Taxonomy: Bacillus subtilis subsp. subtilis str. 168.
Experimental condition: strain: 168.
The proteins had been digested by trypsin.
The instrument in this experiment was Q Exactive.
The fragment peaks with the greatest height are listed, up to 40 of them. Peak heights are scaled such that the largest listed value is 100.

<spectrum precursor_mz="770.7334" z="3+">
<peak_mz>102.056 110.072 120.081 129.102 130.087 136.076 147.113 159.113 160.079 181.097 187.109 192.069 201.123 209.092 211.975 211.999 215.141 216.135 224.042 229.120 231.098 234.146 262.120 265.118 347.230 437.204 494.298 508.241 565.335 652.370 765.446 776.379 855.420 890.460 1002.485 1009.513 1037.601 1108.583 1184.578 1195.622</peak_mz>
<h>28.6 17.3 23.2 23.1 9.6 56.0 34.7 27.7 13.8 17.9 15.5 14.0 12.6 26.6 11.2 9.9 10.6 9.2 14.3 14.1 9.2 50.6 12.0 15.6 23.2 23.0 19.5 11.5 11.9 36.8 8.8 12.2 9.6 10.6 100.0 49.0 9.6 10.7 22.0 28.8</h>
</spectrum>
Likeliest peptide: IRQTGESTEISVDELSAFISK - confident
PTMs: none; Chemical formula: C99H164N26O37; Explained intensity: 62%; Backbone bonds with an ion: 11 of 20; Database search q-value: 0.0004; Organism: Bacillus subtilis; Order not shown by the fragments: I1-E9, D13-E14
Peaks accounted for:
y1: 147.113
y2: 234.146
y3: 347.230
y4: 494.298
y5: 565.335
y6: 652.370
y7: 765.446
y9: 1009.513
y10: 1108.583
y11: 1195.622
b9: 1002.485
y1-H2O: 129.102
y1-NH3: 130.087
y2-H2O: 216.135
internal-SV-CO: 159.113
internal-SV: 187.109
internal-IS: 201.123
internal-TE: 231.098
immonium E: 102.056
immonium F: 120.081